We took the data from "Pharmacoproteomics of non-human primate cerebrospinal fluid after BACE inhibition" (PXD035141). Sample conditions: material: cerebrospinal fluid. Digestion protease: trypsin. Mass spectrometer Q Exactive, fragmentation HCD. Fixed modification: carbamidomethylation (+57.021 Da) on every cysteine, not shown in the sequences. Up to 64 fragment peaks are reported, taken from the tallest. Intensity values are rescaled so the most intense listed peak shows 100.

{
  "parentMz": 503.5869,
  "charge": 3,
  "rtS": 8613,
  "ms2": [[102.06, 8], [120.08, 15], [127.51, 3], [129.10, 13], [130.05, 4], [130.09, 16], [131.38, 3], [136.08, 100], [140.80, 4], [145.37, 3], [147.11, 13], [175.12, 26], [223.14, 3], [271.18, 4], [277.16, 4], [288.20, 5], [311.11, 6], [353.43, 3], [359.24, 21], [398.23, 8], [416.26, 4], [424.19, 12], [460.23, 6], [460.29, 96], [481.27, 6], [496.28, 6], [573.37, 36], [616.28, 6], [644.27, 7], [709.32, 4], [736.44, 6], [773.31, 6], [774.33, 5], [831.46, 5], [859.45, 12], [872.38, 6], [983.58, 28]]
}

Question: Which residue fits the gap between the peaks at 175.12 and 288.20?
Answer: The spacing of 113.08 matches leucine or isoleucine (L/I), whose residue mass is 113.08.

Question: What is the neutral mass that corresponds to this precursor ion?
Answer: Applying (m/z − 1.00728) × 3 yields 1507.739 Da.

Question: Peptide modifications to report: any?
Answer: Yes, the peptide carries oxidation on M1.

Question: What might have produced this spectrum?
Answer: M[Oxidation]YLGYEYITAIR
Assignment confidence: firm

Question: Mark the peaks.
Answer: 102.06 is Imm-E, 136.08 is Imm-Y, 175.12 is y1, 271.18 is y2-NH3, 277.16 is int YL, 288.20 is y2, 311.11 is b2, 359.24 is y3, 424.19 is b3, 460.29 is y4, 573.37 is y5, 616.28 is a5, 644.27 is b5, 709.32 is b6-CH4SO, 736.44 is y6, 773.31 is b6, 872.38 is b7-CH4SO

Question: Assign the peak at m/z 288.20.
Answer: Assignment for m/z 288.20: y2, i.e. the last 2 residues (IR), charge 1+.

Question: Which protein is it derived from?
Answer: Serotransferrin (TF, F7DHR8), residues 332 to 343 (other genes whose proteins hold it: 1).